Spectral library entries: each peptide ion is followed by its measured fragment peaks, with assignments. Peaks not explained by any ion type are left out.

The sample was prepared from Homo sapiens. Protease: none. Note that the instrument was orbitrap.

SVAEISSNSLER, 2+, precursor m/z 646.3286
159.1131	50	a2
173.0924	8	int. AE-CO
175.1198	10	y1
187.1082	36	b2
201.0872	23	int. AE
201.1229	3	int. IS
240.1338	1	b3-H2O
258.1452	17	b3
304.1611	1	y2
314.1718	4	int. AEI
359.1942	4	a4
369.1760	3	b4-H2O
387.1881	16	b4
417.2481	1	y3
453.2370	1	y8++
504.2771	3	y4
618.3203	4	y5
705.3528	19	y6
774.3745	2	y7-H2O
775.3596	2	y7-NH3
792.3855	100	y7
888.4371	1	y8-NH3
905.4684	61	y8
1016.5001	2	y9-H2O
1017.4910	1	y9-NH3
1034.5157	28	y9
1088.5134	1	y10-NH3
1105.5537	45	y10
Certainty: 0.99

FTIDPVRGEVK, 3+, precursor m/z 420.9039
120.0811	84	immonium F
129.1025	11	y1-H2O
130.0863	7	y1-NH3
147.1131	11	y1
169.1339	2	int. PV-CO
197.1285	5	int. PV
201.1233	5	int. ID-CO
221.1288	20	a2
229.1190	4	int. ID
231.1122	2	b2-H2O
246.1817	14	y2
249.1243	7	b2
330.1675	3	int. TID
383.7321	1	y7-H2O++
539.2939	15	int. PVRGE
638.3667	7	int. PVRGEV
687.4115	1	y6
766.4524	2	y7-H2O
784.4661	100	y7
881.4875	1	y8-H2O
899.4951	37	y8
1012.5778	18	y9
1113.6279	19	y10
Certainty: 0.99

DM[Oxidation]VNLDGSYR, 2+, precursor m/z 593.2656
86.0972	14	immonium L/I
112.0876	4	immonium R-NH3
136.0741	8	immonium Y
158.0926	3	y1-NH3
175.1194	22	y1
199.0717	16	b2-CH4SO
214.1187	4	int. VN
263.0701	88	b2
298.1389	4	b3-CH4SO
338.1818	4	y2
362.1390	9	b3
482.2362	55	y4
597.2638	48	y5
710.3473	42	y6
807.3597	13	y7-NH3
824.3900	100	y7
906.4340	3	y8-NH3
923.4594	83	y8
Certainty: 0.99

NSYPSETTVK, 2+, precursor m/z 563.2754
84.0445	3	immonium E-H2O
84.0815	3	immonium K-NH3
87.0557	3	a1
102.0556	2	immonium E
129.1028	10	y1-H2O
136.0759	41	immonium Y
147.1125	6	y1
173.1284	2	int. TV-CO
174.0877	12	a2
183.1119	4	int. TV-H2O
184.0719	3	b2-H2O
185.0919	2	int. PS
201.1233	10	int. TV
202.0822	15	b2
314.1361	3	int. PSE
347.1362	8	b3-H2O
347.2292	2	y3
348.1192	5	b3-NH3
365.1469	12	b3
415.1810	2	int. PSET
448.2745	2	y4
462.7363	2	y8++
516.2302	2	int. PSETT
554.7695	6	prec-NH3++
615.2946	4	int. PSETTV
664.3494	9	y6
743.3856	2	y7-H2O
761.4042	100	y7
924.4698	11	y8
Certainty: 0.99

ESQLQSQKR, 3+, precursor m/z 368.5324
84.0814	6	immonium K-NH3
86.0971	19	immonium L/I
101.0716	23	immonium Q
102.0558	11	a1
112.0880	1	immonium R-NH3
175.1197	14	y1
189.0872	2	a2
198.0875	5	int. SQ-H2O
199.0717	16	b2-H2O
207.6271	2	y3-NH3++
214.1553	2	int. QL-CO
216.0988	9	int. SQ
242.1503	6	int. QL
303.2144	8	y2
314.6808	20	y5-H2O++
315.1733	41	y5-NH3++
323.6860	11	y5++
327.1309	9	b3-H2O
431.2733	7	y3
435.2526	9	y7-H2O++
487.7718	5	y8++
501.2810	2	y4-NH3
518.3052	61	y4
629.3348	8	y5-NH3
646.3644	14	y5
759.4429	44	y6
869.4963	11	y7-H2O
870.4811	100	y7-NH3
Certainty: 0.99